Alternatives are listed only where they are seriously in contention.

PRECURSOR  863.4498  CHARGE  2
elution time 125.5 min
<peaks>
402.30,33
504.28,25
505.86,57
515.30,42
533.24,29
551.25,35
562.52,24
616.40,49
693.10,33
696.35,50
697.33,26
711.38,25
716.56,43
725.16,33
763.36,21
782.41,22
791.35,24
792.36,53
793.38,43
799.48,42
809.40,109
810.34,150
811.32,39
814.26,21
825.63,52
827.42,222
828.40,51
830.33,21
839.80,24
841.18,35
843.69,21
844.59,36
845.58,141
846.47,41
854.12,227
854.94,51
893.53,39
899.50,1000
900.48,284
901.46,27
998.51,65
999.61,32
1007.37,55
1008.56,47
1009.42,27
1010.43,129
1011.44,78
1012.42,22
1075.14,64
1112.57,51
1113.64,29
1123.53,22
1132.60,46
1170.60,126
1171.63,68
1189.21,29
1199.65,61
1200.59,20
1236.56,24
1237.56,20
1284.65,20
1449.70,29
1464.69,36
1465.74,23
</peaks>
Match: YLSYSNVPWTLNLR 0.99
Matched intensity: 57%
Backbone bonds with an ion: 8 of 13
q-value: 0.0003
Matched peaks: 402.30 y3 | 515.30 y4 | 616.40 y5 | 711.38 b6-NH3 | 809.40 b7-H2O | 810.34 b7-NH3 | 811.32 b7-NH3 iso1 | 827.42 b7 | 828.40 b7 iso1 | 854.12 precursor-H2O^2 | 899.50 y7 | 900.48 y7 iso1 | 998.51 y8 | 999.61 y8 iso1 | 1112.57 y9 | 1113.64 y9 iso1 | 1199.65 y10 | 1200.59 y10 iso1 | 1449.70 y12

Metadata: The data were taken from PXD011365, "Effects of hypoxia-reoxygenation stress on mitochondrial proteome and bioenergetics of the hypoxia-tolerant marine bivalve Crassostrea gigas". Sample organism: Magallana gigas. Sample details: material: gill mitochondria; extract: phosphoprotein-enriched mitochondrial proteins. Protease used: trypsin. Peptide fragmentation: CID. Expect fragment mass errors of up to 0.5 m/z.